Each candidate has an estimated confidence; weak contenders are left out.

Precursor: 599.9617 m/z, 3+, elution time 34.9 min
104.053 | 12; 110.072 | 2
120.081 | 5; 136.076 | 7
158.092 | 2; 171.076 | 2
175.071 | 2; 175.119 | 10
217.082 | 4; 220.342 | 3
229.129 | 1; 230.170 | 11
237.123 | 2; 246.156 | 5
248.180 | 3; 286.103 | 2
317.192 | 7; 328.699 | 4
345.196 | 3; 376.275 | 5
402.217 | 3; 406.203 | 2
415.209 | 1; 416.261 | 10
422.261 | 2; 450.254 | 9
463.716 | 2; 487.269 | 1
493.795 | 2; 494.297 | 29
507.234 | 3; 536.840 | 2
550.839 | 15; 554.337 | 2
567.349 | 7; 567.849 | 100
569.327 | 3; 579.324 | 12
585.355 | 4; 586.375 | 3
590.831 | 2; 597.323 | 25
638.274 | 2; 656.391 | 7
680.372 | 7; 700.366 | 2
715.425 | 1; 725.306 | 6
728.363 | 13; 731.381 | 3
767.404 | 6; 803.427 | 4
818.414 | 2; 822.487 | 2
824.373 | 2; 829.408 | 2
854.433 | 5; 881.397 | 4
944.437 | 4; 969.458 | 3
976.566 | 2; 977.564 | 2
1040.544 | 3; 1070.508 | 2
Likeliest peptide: (+229.16)-GYFMTDSSTYVAAR (confident)
Modified residues: a TMT 6/10/11-plex tag on the N-terminus; Chemical formula: C77[13C]4H121N18[15N]O25S; Calculated monoisotopic mass: 1796.8606 Da; Error: +1.5 ppm; Matched intensity: 39%; Cleavages seen: 12 of 13; Organism: Oceanidesulfovibrio marinus; Neutral mass: 1796.863 Da
Explained peaks:
  175.119 y1
  246.156 y2
  317.192 y3
  416.261 y4
  579.324 y5
  680.372 y6
  767.404 y7
  854.433 y8
  969.458 y9
  1070.508 y10
  450.254 b2
  597.323 b3
  728.363 b4
  829.408 b5
  944.437 b6
  158.092 y1-NH3
  229.129 y2-NH3
  422.261 a2
  569.327 a3
  700.366 a4
  104.053 imm. M
  120.081 imm. F
  136.076 imm. Y
  230.170 whole tag
Likely also present: (+229.16)-LGANAM(+15.99)LGVSMATC(+57.02)R, charge 3, m/z 599.64; its peaks: y4 507.234, b4 585.355, y5 638.274, b5 656.391, y6 725.306, b6 803.427, y7 824.373, y8 881.397

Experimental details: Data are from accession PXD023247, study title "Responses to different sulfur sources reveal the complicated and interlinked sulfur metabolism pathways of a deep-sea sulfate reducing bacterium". The sample analysed here came from Oceanidesulfovibrio marinus. The sample: run type: fraction series; strain: CS1; material: cells. Protease for the digest: trypsin. The instrument in this experiment was Q Exactive Plus; ions were fragmented by HCD.